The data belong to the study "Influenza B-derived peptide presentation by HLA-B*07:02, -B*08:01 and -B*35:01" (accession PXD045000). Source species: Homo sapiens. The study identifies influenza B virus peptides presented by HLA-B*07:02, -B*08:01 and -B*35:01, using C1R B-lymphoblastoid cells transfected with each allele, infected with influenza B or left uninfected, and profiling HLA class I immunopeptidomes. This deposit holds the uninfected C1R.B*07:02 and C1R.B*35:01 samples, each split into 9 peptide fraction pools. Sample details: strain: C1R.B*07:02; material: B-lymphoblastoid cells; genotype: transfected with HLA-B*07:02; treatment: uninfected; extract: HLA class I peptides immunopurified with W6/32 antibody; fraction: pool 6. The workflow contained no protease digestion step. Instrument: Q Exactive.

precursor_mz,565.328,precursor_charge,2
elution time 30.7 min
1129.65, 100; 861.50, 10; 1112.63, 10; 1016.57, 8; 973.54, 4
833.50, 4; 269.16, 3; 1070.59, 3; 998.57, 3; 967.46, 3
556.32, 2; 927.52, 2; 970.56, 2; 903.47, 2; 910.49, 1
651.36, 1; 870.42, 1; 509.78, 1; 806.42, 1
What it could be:
1) RPGLSPYRAL [90%]
Mods: none; Elemental formula: C51H84N16O13; Calculated monoisotopic mass: 1128.6404 Da; Cleavages seen: 3 of 9; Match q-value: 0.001; Protein: Neutral alpha-glucosidase AB (GANAB, Q14697)
Marked peaks:
1129.65, 100 (parent); 861.50, 10 (unassigned); 1112.63, 10 (unassigned); 1016.57, 8 (unassigned); 973.54, 4 (y9)
833.50, 4 (unassigned); 269.16, 3 (unassigned); 1070.59, 3 (unassigned); 998.57, 3 (b9); 967.46, 3 (unassigned)
556.32, 2 (parent-H2O^2); 927.52, 2 (b8); 970.56, 2 (a9); 903.47, 2 (unassigned); 910.49, 1 (b8-NH3)
651.36, 1 (unassigned); 870.42, 1 (unassigned); 509.78, 1 (unassigned); 806.42, 1 (unassigned)